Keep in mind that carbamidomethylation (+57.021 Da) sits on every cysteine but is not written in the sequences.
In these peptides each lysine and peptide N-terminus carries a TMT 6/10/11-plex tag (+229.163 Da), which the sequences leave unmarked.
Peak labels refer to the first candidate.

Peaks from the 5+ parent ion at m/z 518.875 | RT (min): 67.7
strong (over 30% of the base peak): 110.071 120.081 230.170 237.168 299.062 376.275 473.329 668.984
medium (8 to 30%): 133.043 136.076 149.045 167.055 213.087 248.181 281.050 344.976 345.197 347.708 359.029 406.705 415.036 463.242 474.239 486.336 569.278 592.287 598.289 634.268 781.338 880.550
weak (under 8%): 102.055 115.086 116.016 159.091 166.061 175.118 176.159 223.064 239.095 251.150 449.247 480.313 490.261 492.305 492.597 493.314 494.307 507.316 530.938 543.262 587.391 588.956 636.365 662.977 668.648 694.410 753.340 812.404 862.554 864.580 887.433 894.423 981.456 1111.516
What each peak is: 376.28 = y1 +K, 473.33 = y2 +P, 237.17 = y2^2, 345.20 = b1 +N[Deamidated], 474.24 = b2 +E, 634.27 = b3 +C, 781.34 = b4 +F, 894.42 = b5 +L, 981.46 = b6 +S, 492.60 = b8^3 +HK, 530.94 = b9^3 +D, 569.28 = b10^3 +D, 598.29 = b11^3 +S, 668.98 = b13^3 +PD, 753.34 = a4, 213.09 = internal PD, 102.06 = immonium E, 110.07 = immonium H, 120.08 = immonium F, 133.04 = immonium C(cam), 230.17 = whole tag
Proposed sequence: N[Deamidated]ECFLSHKDDSPDLPK
Estimated probability: 99%
Alternative assignments: none close
Mods: deamidation on N1 | Explained intensity: 61% | Backbone bonds with an ion: 13 of 15 | Taxon: Bos taurus | Precursor neutral mass: 2589.339 Da

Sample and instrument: Species sampled: Bos taurus. Peptides were produced with trypsin as the protease. Analysis was carried out on Q Exactive.